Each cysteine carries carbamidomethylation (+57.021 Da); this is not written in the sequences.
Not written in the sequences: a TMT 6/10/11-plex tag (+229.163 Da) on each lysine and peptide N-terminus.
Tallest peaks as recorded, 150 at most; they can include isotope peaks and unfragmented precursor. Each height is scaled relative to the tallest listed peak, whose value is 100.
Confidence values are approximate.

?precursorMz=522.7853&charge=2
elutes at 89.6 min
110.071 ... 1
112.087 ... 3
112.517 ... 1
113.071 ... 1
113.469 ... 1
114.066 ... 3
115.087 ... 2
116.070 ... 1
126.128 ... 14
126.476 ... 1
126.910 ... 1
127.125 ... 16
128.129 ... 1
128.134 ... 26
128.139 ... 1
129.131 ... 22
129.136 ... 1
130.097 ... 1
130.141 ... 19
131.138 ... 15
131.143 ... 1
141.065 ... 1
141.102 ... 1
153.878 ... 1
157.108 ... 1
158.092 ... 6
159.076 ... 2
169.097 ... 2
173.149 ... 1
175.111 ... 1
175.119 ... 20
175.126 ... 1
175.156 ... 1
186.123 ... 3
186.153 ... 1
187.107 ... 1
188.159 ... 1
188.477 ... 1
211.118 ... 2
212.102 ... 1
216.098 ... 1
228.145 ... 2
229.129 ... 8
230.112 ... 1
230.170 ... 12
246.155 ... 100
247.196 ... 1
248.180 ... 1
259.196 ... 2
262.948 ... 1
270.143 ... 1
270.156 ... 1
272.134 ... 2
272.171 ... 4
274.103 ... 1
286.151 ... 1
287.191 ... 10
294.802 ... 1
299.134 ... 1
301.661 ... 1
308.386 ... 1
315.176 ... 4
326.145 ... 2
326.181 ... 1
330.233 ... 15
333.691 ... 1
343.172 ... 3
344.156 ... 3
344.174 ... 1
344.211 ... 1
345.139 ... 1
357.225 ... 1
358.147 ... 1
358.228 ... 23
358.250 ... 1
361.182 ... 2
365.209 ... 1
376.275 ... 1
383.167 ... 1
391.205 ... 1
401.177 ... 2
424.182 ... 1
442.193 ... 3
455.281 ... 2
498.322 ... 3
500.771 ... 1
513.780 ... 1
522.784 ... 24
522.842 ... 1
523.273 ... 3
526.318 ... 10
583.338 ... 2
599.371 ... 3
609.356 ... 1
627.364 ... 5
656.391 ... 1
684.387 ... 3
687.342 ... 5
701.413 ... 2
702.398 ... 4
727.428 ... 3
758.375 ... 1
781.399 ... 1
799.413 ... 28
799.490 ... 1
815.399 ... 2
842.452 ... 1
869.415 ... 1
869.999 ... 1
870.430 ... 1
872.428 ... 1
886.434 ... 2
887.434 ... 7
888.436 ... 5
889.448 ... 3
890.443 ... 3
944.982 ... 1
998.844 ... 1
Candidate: GAPATGN(+0.98)AR, confident
Calculated monoisotopic mass: 1043.5563 Da | Mass error: -0.2 ppm | Explained intensity: 84% | Backbone bonds with an ion: 8 of 8 | Protein: 1,3-beta-glucan synthase (CHLRE_13g574900v5, A0A2K3CZX6) | Position in protein: 1404-1412 | Organism: Chlamydomonas reinhardtii | Order not shown by the fragments: none
Peak labels: 112.087 immonium R-NH3 | 126.128 reporter | 127.125 reporter | 128.129 reporter | 128.134 reporter | 128.139 reporter | 129.131 reporter | 129.136 reporter | 130.141 reporter | 131.138 reporter | 131.143 reporter | 141.065 internal TG-H2O | 141.102 internal AP-CO | 157.108 y1-H2O | 158.092 y1-NH3 | 159.076 internal TG | 169.097 internal AP | 175.119 y1 | 212.102 internal ATG-H2O | 228.145 y2-H2O | 229.129 y2-NH3 | 230.112 internal ATG | 230.170 tag ion | 246.155 y2 | 259.196 a1 | 270.143 internal PAT | 274.103 internal TGN(+0.98) | 287.191 b1 | 330.233 a2 | 343.172 y3-H2O | 344.156 y3-NH3 | 344.174 y3-H2O isotope | 345.139 internal ATGN(+0.98) | 358.228 b2 | 361.182 y3 | 401.177 y4-NH3 | 442.193 internal PATGN(+0.98) | 455.281 b3 | 498.322 a4 | 513.780 prec-H2O++ | 522.784 prec++ | 526.318 b4 | 599.371 a5 | 609.356 b5-H2O | 627.364 b5 | 656.391 a6 | 684.387 b6 | 687.342 y7 | 758.375 y8 | 781.399 b7-H2O | 799.413 b7

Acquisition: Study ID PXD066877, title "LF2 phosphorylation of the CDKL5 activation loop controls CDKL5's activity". The origin of the sample is Chlamydomonas reinhardtii. Recorded for this sample: method: TMT 6-plex, Q Exactive Plus. The proteins were cleaved with trypsin. The peptide ions were fragmented by HCD.